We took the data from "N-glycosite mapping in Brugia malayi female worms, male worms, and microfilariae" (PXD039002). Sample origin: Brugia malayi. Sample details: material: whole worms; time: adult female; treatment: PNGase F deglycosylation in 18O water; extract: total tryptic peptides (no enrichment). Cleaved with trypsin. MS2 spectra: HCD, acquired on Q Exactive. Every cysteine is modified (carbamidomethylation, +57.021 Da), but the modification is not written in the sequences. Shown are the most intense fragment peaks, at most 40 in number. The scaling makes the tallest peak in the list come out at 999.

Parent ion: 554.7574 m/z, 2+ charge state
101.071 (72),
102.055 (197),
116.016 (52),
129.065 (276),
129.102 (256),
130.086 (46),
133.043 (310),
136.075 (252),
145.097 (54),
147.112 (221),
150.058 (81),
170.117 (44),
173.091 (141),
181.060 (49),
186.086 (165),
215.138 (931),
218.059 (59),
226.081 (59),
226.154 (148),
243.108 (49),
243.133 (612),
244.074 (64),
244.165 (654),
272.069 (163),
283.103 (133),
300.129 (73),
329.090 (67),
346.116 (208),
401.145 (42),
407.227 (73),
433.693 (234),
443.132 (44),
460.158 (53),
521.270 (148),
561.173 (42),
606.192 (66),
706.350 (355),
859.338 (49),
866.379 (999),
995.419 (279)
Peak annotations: y1 +K 147.11, y2 +P 244.17, y3 +Y 407.23, y4 +N 521.27, y6 +GQ 706.35, y7 +C 866.38, y7 2+ 433.69, y8 +E 995.42, b2 +IE 243.13, y1-H2O 129.10, y1-NH3 130.09, y2-H2O 226.15, a2 215.14, internal-GQ 186.09, internal-CG 218.06, internal-QN 243.11, internal-GQN 300.13, internal-CGQ 346.12, internal-CGQN 460.16, Q immonium 101.07, E immonium 102.06, C(cam) immonium 133.04, Y immonium 136.08
Best candidate: IECGQNYPK
Confidence: firm
Runners-up: -
Modified residues: only the fixed ones; Elemental formula: C47H73N13O16S; Monoisotopic mass: 1107.5019 Da; Precursor error: -1.5 ppm; Intensity explained: 82%; Bonds covered: 7 of 8; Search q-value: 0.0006; Source protein: BMA-UEV-1 (bma-uev-1, A0A0H5S385); Position in protein: 62-70; Species: Brugia malayi; Measured neutral mass: 1107.500 Da; Order not shown by the fragments: G4-Q5